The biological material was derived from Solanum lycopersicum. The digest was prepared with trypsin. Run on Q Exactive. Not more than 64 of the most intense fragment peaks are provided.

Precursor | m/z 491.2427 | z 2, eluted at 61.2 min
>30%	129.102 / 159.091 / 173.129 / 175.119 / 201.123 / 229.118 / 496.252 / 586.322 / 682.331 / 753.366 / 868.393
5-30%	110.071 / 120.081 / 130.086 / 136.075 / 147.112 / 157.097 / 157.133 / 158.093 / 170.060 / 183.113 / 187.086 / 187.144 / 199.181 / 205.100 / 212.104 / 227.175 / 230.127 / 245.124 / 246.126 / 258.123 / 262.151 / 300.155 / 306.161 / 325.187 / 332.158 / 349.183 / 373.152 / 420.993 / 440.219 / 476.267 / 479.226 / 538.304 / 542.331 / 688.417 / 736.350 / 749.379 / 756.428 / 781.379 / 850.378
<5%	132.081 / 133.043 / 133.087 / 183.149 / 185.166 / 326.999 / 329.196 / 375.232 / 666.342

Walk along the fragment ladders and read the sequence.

With a charge of 2+, the precursor at m/z 491.2427 amounts to 980.471 Da as a neutral molecule.

The y ladder begins at 19.018 (water plus a proton) and is read from the C-terminus:
y1 175.119: +156.101 = R
y2 262.151: +87.032 = S
y3 349.183: +87.032 = S
y4 496.252: +147.069 = F
y5 682.331: +186.079 = W
y6 753.366: +71.035 = A
y7 868.393: +115.027 = D
Whole peptide (MH+) minus the last y ion: 113.09 = L/I

Stepping through the b ions from the N-terminus, beginning from a proton (1.007):
b2 229.118: +228.111 = a gap consistent with D + L/I, or E + V, or M + P
b3 300.155: +71.037 = A

Matched peptide: IDAWFSSR. Calculated mass: 980.472 Da. These steps cannot tell L from I.

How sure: 99%
Peaks accounted for: y7 at 868.393 | y6 at 753.366 | y4 at 496.252 | b2 at 229.118 | y5 at 682.331 | imm(W) at 159.091 | a2 at 201.123 | y1 at 175.119 | y3 at 349.183 | imm(F) at 120.081 | internal DAW at 373.152 | internal AW at 258.123 | y3-NH3 at 332.158 | b3 at 300.155 | y1-NH3 at 158.093 | y4-NH3 at 479.226 | y2-NH3 at 245.124 | y2 at 262.151 | y7-H2O at 850.378 | internal AW-CO at 230.127